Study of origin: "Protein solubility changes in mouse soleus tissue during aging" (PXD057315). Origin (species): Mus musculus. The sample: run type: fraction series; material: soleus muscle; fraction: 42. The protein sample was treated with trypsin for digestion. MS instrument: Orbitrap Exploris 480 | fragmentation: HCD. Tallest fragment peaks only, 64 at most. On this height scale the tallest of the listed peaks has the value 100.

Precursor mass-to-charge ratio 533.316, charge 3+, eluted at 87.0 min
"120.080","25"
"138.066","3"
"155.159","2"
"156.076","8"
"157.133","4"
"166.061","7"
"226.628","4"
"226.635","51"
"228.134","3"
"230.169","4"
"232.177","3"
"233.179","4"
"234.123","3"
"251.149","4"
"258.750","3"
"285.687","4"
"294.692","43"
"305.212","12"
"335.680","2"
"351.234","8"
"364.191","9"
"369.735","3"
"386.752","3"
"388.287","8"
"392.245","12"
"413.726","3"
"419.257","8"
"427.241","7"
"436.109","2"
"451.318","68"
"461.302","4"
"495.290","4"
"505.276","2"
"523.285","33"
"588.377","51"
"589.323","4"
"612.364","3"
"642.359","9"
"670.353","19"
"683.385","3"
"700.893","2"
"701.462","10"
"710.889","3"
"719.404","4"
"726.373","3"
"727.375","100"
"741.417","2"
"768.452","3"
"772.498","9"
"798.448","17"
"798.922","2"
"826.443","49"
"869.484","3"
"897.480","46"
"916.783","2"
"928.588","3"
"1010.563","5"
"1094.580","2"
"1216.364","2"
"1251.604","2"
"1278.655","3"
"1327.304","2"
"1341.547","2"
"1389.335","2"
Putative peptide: (tmtpro)-SMFGVAIHK(tmtpro)
Reliability: 99%
Other candidates: n/a
Molecular formula: C61[13C]14H122N14[15N]4O17S; Explained intensity: 74%; Backbone bonds with an ion: 8 of 8; Protein match: Kelch-like protein 41 (Klhl41, A2AUC9); Position in protein: 486-494
Annotated peaks: 120.080 = imm(F), 228.134 = int GVA, 251.149 = int IH, 294.692 = y2++, 305.212 = tag ion, 351.234 = y3++, 386.752 = y4++, 392.245 = b1, 451.318 = y1, 495.290 = a2, 505.276 = b2-H2O, 523.285 = b2, 588.377 = y2, 642.359 = a3, 670.353 = b3, 701.462 = y3, 727.375 = b4, 772.498 = y4, 798.448 = a5, 826.443 = b5, 869.484 = a6, 897.480 = b6, 928.588 = y6, 1010.563 = b7